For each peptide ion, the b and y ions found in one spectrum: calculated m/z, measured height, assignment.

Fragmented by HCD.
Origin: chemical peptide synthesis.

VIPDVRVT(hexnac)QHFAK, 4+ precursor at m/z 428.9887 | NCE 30
147.113 42 y(1)
213.160 100 b(2)
218.150 81 y(2)
312.159 4 y(6)+++
365.218 82 y(3)
500.932 4 y(11)+++
502.277 28 y(4)
630.336 4 y(5)
644.854 17 y(9)++
702.367 19 y(10)++
750.894 13 y(11)++

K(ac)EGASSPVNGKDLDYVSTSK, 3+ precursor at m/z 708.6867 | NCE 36
147.113 39 y(1)
234.145 68 y(2)
300.155 76 b(2)
335.193 49 y(3)
357.177 74 b(3)
422.225 100 y(4)
428.214 19 b(4)
521.293 35 y(5)
578.298 12 y(10)++
602.278 16 b(6)
606.809 7 y(11)++
663.830 23 y(12)++
684.356 50 y(6)
713.365 12 y(13)++
761.891 90 y(14)++
799.383 35 y(7)
805.407 25 y(15)++
848.923 19 y(16)++
884.442 6 y(17)++
912.467 36 y(8)
912.952 31 y(18)++
977.474 13 y(19)++
1027.494 64 y(9)
1155.589 6 y(10)
1212.611 43 y(11)
1326.654 56 y(12)
1425.722 12 y(13)
1522.775 21 y(14)

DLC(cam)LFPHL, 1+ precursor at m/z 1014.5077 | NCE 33
229.118 4 b(2)
269.161 42 y(2)
366.214 100 y(3)
389.149 45 b(3)
502.233 12 b(4)
513.282 10 y(4)
626.366 2 y(5)
649.301 3 b(5)
786.397 2 y(6)
883.413 3 b(7)
899.481 2 y(7)

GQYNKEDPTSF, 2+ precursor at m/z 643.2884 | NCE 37
166.086 100 y(1)
186.087 86 b(2)
253.118 79 y(2)
349.151 11 b(3)
354.166 7 y(3)
451.219 25 y(4)
463.194 7 b(4)
466.709 1 b(8)++
517.233 8 b(9)++
566.246 6 y(5)
591.289 3 b(5)
720.331 16 b(6)
823.383 9 y(7)
835.358 62 b(7)
932.411 2 b(8)
937.426 9 y(8)
1033.458 6 b(9)
1100.490 10 y(9)
1120.491 1 b(10)

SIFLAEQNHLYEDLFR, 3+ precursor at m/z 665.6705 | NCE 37
175.119 37 y(1)
201.123 76 b(2)
322.187 12 y(2)
348.192 23 b(3)
435.271 74 y(3)
546.777 16 y(8)++
550.298 28 y(4)
603.799 7 y(9)++
667.828 6 y(10)++
679.341 30 y(5)
723.357 13 b(12)++
732.349 10 y(11)++
767.868 37 y(12)++
824.410 16 y(13)++
842.404 100 y(6)
897.944 10 y(14)++
954.486 3 y(15)++
955.488 73 y(7)
1092.547 39 y(8)
1206.590 26 y(9)
1334.649 8 y(10)
1445.706 2 b(12)
1463.691 6 y(11)
1534.729 9 y(12)

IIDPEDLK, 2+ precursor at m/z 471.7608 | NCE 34
147.113 12 y(1)
227.175 11 b(2)
260.197 21 y(2)
301.163 3 y(5)++
342.202 4 b(3)
375.224 14 y(3)
504.266 4 y(4)
601.319 100 y(5)
683.325 2 b(6)
716.346 37 y(6)
829.430 15 y(7)

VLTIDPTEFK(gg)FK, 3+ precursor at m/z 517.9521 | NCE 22
147.113 2 y(1)
213.160 39 b(2)
294.181 9 y(2)
314.207 5 b(3)
342.197 7 y(4)++
406.719 2 y(5)++
505.769 35 y(7)++
536.319 10 y(3)
542.318 9 b(5)
563.282 26 y(8)++
619.824 7 y(9)++
670.348 100 y(10)++
683.388 24 y(4)
726.890 22 y(11)++
740.419 3 b(7)
812.430 16 y(5)
869.461 3 b(8)
913.478 3 y(6)
1010.531 14 y(7)
1125.557 19 y(8)

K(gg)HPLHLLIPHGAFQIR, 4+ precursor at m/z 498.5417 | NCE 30
175.119 10 y(1)
282.169 3 y(4)++
288.203 3 y(2)
295.674 3 b(4)++
356.222 3 b(8)+++
364.204 19 b(5)++
380.204 22 b(2)
414.727 24 y(7)++
416.262 9 y(3)
420.746 18 b(6)++
434.259 17 b(10)+++
453.267 11 b(11)+++
463.254 91 y(8)++
467.942 42 y(12)+++
476.946 3 b(12)+++
477.288 22 b(7)++
505.637 3 y(13)+++
519.796 14 y(9)++
533.830 16 b(8)++
537.988 67 y(14)+++
563.330 25 y(4)
576.338 14 y(10)++
582.356 5 b(9)++
583.674 21 y(15)+++
590.341 9 b(4)
632.880 26 y(11)++
634.367 20 y(5)
691.389 100 y(6)
701.409 21 y(12)++
727.400 9 b(5)
757.951 4 y(13)++
806.478 31 y(14)++
828.448 14 y(7)
840.484 2 b(6)
925.500 56 y(8)
1038.584 5 y(9)
1151.668 4 y(10)

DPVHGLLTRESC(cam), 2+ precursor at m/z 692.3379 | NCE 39
179.048 18 y(1)
213.087 32 b(2)
266.081 7 y(2)
312.155 7 b(3)
395.123 2 y(3)
449.214 5 b(4)
506.236 4 b(5)
536.764 40 y(9)++
551.224 5 y(4)
619.320 2 b(6)
634.824 2 y(11)++
652.272 14 y(5)
732.404 1 b(7)
765.356 21 y(6)
878.440 20 y(7)
935.461 100 y(8)
1072.520 36 y(9)
1171.589 7 y(10)

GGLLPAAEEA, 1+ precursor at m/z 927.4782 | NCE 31
219.098 6 y(2)
228.134 35 b(3)
341.218 7 b(4)
419.177 5 y(4)
438.271 5 b(5)
509.308 6 b(6)
580.345 8 b(7)
587.267 100 y(6)
700.351 6 y(7)
709.388 5 b(8)

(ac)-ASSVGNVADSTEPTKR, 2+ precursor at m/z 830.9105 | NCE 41
175.119 62 y(1)
201.087 20 b(2)
288.119 32 b(3)
303.214 11 y(2)
387.187 16 b(4)
404.262 3 y(3)
444.209 14 b(5)
501.314 100 y(4)
502.754 1 y(9)++
558.252 2 b(6)
630.357 9 y(5)
657.320 5 b(7)
731.405 9 y(6)
818.437 69 y(7)
933.464 24 y(8)
1004.501 44 y(9)
1103.569 12 y(10)
1217.612 7 y(11)
1274.634 28 y(12)
1373.702 4 y(13)

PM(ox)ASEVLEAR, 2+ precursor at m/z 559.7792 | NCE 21
175.119 2 y(1)
245.095 67 b(2)
246.156 41 y(2)
316.133 21 b(3)
375.199 10 y(3)
403.165 8 b(4)
488.283 13 y(4)
511.253 16 y(9)++
532.207 12 b(5)
587.351 15 y(5)
631.276 11 b(6)
716.394 9 y(6)
744.360 4 b(7)
803.426 29 y(7)
873.402 30 b(8)
874.463 100 y(8)
1021.498 16 y(9)

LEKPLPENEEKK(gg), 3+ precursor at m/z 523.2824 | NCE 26
243.134 31 b(2)
261.156 10 y(1)
291.186 3 b(5)++
324.172 3 y(4)++
339.713 11 b(6)++
371.229 6 b(3)
381.193 12 y(5)++
389.251 10 y(2)
404.234 31 b(7)++
461.256 15 b(8)++
468.282 6 b(4)
494.241 62 y(7)++
518.293 31 y(3)
525.777 10 b(9)++
550.783 4 y(8)++
581.366 41 b(5)
590.298 9 b(10)++
599.309 33 y(9)++
647.336 25 y(4)
654.346 13 b(11)++
663.357 90 y(10)++
727.878 100 y(11)++
761.379 43 y(5)
807.461 16 b(7)
890.421 12 y(6)
921.504 4 b(8)
987.474 18 y(7)
1050.547 2 b(9)
1179.589 2 b(10)
1197.611 3 y(9)

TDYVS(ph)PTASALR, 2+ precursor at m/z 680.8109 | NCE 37
175.119 28 y(1)
217.082 51 b(2)
288.203 6 y(2)
359.240 9 y(3)
380.145 23 b(3)
446.272 20 y(4)
517.309 23 y(5)
618.357 30 y(6)
715.410 100 y(7)
882.408 7 y(8)